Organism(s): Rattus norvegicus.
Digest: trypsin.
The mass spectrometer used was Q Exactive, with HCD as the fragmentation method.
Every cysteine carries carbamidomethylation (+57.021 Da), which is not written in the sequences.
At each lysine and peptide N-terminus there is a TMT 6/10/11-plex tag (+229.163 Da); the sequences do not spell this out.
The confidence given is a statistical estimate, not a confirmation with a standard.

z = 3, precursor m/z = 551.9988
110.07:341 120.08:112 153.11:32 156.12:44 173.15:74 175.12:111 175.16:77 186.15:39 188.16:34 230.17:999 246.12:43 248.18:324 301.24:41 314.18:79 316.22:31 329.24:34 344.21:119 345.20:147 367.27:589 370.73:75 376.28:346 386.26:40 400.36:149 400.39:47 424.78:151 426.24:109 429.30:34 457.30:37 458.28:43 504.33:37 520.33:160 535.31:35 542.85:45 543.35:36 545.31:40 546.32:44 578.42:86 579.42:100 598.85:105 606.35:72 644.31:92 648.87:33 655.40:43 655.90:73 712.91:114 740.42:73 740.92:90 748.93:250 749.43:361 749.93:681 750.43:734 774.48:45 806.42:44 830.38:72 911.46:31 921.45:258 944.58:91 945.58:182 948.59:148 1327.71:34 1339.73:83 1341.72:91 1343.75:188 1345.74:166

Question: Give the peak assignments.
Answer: 376.28 [y1], 367.27 [y2++], 424.78 [y3++], 598.85 [y6++], 655.40 [y7++], 345.20 [b1], 458.28 [b2], 545.31 [b3], 806.42 [b5], 921.45 [b6], 945.58 [y4-NH3], 546.32 [precursor-NH3+++], 120.08 [imm F], 230.17 [whole tag]

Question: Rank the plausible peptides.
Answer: N(deam)ISFNDKK 99%

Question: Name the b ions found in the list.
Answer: b1, b2, b3, b5 and b6.

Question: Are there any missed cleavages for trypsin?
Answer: After K7; 1 in total.

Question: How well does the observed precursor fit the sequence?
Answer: The expected m/z is 551.9975, making the error +2.4 ppm.